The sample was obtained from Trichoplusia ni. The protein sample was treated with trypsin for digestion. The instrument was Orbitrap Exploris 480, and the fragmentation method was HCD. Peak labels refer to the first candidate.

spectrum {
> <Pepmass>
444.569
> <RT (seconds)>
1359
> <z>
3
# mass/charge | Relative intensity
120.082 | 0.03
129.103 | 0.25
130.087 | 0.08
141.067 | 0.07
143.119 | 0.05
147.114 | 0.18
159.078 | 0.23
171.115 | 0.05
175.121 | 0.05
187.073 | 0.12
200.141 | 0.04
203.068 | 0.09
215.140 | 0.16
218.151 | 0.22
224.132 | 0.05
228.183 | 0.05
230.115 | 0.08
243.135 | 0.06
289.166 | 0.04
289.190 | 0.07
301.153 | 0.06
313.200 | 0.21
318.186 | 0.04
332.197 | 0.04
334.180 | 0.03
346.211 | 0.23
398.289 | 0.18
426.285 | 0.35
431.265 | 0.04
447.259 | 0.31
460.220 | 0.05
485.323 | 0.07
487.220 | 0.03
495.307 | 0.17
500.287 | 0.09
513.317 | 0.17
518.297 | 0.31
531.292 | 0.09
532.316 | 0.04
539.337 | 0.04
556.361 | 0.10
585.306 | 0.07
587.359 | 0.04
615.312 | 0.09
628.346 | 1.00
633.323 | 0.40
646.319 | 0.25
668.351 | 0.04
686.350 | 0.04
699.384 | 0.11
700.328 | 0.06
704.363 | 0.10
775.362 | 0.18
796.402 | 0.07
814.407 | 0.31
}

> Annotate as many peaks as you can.
120.082 b2-NH3²⁺, 129.103 y1-H2O, 130.087 y1-NH3, 141.067 int(TG-H2O), 143.119 int(GL-CO), 147.114 y1, 159.078 int(TG), 171.115 int(GL), 187.073 int(DA), 200.141 y2-H2O, 203.068 int(SD), 218.151 y2, 224.132 y5²⁺, 228.183 a2, 230.115 int(ATG), 289.190 y3, 301.153 int(ATGA), 313.200 b3, 346.211 y4, 398.289 a4, 426.285 b4, 447.259 y5, 485.323 a5, 495.307 b5-H2O, 500.287 y6-H2O, 513.317 b5, 518.297 y6, 615.312 y7-H2O, 628.346 b6, 633.323 y7, 686.350 y8-H2O, 699.384 b7, 704.363 y8, 796.402 b8-H2O, 814.407 b8

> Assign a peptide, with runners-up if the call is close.
RVGLSDADATGAAK
Match probability: 99%

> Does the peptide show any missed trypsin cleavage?
1, C-terminal to R1.

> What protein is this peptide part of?
Ubiquitin-like protein 4A (LOC113502275, A0A7E5WFU9), residues 88 to 101.